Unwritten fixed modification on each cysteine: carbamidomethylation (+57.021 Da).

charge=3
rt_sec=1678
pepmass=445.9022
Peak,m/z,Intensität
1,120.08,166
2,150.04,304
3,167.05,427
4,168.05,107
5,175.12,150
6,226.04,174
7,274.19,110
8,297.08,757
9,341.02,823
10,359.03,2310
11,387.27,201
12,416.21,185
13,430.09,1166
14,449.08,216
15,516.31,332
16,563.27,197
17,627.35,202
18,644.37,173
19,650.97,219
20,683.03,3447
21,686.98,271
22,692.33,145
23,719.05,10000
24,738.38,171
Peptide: KSEAFEQEIVR
Confidence in the match: fairly high
Formula: C58H94N16O20
Theoretical neutral mass: 1334.6830 Da
Mass error: +1.3 ppm
Intensity explained: 8%
Cleavages seen: 7 of 10
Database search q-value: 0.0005
Observed mass: 1334.685 Da
Interpreted peaks: immonium F at 120.08, y1 at 175.12, y2 at 274.19, y3 at 387.27, b4 at 416.21, y4 at 516.31, b5 at 563.27, y5-17 at 627.35, y5 at 644.37, b6 at 692.33

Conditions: Sample species: Drosophila melanogaster. S2 nuclear extract immunoprecipitated with antibody-coupled protein A Sepharose, SDS elution, TCA precipitation, SDC reduction/alkylation, trypsin digestion, SDB-RPS StageTip cleanup; nanoLC C18 reverse phase, Orbitrap Fusion Lumos, DDA with HCD. Conditions of this sample: strain: S2 cells; material: nuclear extract; extract: immunoprecipitation eluate. Peptides were produced with trypsin as the protease. Measured on Orbitrap Fusion Lumos.